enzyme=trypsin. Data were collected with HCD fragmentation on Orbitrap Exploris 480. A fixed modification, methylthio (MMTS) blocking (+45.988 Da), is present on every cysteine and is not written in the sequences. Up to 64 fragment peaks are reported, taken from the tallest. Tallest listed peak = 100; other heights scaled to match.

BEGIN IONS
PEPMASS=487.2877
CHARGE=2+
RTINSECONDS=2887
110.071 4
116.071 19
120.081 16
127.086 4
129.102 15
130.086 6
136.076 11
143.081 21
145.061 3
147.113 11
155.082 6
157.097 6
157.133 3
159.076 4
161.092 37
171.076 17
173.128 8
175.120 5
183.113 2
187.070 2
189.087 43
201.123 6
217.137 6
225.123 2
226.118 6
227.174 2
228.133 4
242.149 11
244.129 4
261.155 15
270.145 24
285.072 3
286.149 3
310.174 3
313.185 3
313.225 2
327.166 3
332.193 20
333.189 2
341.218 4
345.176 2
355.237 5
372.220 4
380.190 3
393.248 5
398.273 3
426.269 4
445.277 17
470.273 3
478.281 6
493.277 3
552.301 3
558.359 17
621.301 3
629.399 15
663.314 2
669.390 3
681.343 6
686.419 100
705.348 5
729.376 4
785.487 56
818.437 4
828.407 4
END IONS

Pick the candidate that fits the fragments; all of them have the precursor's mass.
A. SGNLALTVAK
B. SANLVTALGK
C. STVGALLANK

Final answer: C, STVGALLANK.

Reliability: secure
Labelled peaks:
* 129.102 = y1-H2O
* 130.086 = y1-NH3
* 147.113 = y1
* 157.097 = int(VG)
* 161.092 = a2
* 171.076 = b2-H2O
* 173.128 = int(TV-CO)
* 183.113 = int(TV-H2O)
* 189.087 = b2
* 201.123 = int(TV)
* 227.174 = int(LL)
* 228.133 = int(VGA)
* 242.149 = int(GAL)
* 244.129 = y2-NH3
* 261.155 = y2
* 270.145 = b3-H2O
* 327.166 = b4-H2O
* 332.193 = y3
* 341.218 = int(VGAL)
* 345.176 = b4
* 355.237 = int(GALL)
* 393.248 = y8++
* 445.277 = y4
* 478.281 = prec-H2O++
* 558.359 = y5
* 629.399 = y6
* 669.390 = y7-NH3
* 686.419 = y7
* 785.487 = y8